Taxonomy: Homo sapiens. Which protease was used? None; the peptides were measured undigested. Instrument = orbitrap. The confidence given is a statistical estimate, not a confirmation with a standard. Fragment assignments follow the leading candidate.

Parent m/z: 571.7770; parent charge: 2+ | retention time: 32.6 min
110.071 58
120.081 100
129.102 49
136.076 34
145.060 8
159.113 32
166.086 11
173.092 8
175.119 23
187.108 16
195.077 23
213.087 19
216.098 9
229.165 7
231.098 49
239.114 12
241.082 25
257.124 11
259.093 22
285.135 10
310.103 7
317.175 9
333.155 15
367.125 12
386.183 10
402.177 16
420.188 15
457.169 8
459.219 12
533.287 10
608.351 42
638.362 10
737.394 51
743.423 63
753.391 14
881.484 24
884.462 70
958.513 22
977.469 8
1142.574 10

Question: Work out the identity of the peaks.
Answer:
F immonium 120.081
y7 884.462
y6 737.394
a2 231.098
y5 608.351
b2-18 241.082
b2 259.093
y1 166.086
b8 977.469

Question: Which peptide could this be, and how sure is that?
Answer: EEFEARKSF (99%)

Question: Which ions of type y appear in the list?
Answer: y1, y5, y6 and y7.

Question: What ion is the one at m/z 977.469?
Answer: m/z 977.469 is assigned as b8, that is, the first 8 residues (EEFEARKS), charge 1+.

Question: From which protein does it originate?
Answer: Ras GTPase-activating-like protein IQGAP2 (IQGAP2, Q13576), residues 678 to 686.